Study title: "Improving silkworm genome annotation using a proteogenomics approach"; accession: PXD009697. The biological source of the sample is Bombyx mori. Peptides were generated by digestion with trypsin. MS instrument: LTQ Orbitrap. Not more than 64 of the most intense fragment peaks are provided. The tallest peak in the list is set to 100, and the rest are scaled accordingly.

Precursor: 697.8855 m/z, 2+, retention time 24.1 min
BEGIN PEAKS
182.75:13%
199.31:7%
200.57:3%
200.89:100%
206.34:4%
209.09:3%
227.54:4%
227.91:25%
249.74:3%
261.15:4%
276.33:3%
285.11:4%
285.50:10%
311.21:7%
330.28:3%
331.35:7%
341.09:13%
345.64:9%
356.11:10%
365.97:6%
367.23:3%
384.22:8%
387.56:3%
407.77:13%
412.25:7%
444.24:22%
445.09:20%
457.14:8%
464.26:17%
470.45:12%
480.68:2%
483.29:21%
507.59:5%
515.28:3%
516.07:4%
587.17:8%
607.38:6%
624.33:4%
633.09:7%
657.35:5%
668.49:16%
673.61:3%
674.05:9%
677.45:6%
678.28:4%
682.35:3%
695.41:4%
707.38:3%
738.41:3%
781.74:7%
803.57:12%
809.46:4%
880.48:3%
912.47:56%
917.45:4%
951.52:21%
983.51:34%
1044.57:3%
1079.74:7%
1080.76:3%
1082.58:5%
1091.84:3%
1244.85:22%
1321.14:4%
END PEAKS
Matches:
- VAAAVAPSAAAAPAEK (0.90)
Formula: C61H103N17O20; Calculated mass: 1393.7565 Da; Mass error: -0.1 ppm; Explained intensity: 28%; Cleavages seen: 7 of 15; Protein: 60S acidic ribosomal protein P0 (RpP0, Q5UAU1); Protein positions: 278-293; Taxon: Bombyx mori; Precursor neutral mass: 1393.756 Da; Specificity: one end was not made by the enzyme
Peak identities: 444.24 y4, 515.28 y5, 657.35 y7, 912.47 y10, 983.51 y11, 1082.58 y12, 412.25 b5, 483.29 b6, 738.41 b9, 809.46 b10, 880.48 b11, 951.52 b12